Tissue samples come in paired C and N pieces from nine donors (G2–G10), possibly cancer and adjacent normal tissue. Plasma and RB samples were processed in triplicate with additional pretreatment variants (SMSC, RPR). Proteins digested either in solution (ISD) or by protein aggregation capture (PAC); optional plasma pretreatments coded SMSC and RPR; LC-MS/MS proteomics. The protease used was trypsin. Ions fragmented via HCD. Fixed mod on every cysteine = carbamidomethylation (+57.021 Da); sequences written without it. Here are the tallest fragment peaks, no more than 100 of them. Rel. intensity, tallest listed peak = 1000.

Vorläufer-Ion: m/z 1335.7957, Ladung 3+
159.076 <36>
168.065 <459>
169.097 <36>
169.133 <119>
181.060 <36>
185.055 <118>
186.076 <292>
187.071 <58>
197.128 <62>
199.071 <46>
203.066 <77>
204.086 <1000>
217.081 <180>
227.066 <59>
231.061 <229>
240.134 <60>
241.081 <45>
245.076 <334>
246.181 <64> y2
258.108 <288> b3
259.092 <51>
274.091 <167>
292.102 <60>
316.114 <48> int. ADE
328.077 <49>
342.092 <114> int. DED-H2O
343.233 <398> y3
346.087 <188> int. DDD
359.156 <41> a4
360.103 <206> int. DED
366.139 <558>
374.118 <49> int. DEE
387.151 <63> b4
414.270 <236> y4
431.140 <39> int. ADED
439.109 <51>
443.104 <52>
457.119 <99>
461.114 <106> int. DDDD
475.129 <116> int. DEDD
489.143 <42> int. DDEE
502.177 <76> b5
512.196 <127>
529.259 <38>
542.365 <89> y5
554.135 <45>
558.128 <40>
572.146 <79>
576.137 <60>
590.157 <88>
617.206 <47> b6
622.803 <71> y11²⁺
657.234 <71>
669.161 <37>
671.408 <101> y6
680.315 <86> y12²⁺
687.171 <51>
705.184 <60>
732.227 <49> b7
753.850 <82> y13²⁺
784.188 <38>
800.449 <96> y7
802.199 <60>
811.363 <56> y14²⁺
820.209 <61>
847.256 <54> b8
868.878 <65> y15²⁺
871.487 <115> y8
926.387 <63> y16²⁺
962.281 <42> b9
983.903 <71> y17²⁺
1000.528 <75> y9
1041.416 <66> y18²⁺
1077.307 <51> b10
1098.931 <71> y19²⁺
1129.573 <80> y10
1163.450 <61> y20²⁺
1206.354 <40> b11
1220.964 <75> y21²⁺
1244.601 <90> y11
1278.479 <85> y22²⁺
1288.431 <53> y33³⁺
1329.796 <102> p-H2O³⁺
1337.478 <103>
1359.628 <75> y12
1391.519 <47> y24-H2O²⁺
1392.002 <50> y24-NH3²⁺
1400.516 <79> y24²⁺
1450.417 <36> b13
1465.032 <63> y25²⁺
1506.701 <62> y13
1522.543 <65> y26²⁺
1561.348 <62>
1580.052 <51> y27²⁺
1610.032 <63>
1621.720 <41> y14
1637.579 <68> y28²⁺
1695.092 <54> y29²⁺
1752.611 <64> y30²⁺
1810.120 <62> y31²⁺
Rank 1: AADEDDDDDDEEDDDEDDDDDDFDDEEAEEKAPVK
Estimated confidence: very high
Calculated mass: 4004.3643 Da
Precursor mass error: +0.3 ppm
Share of listed intensity explained: 47%
Cleavages seen: 31 of 34
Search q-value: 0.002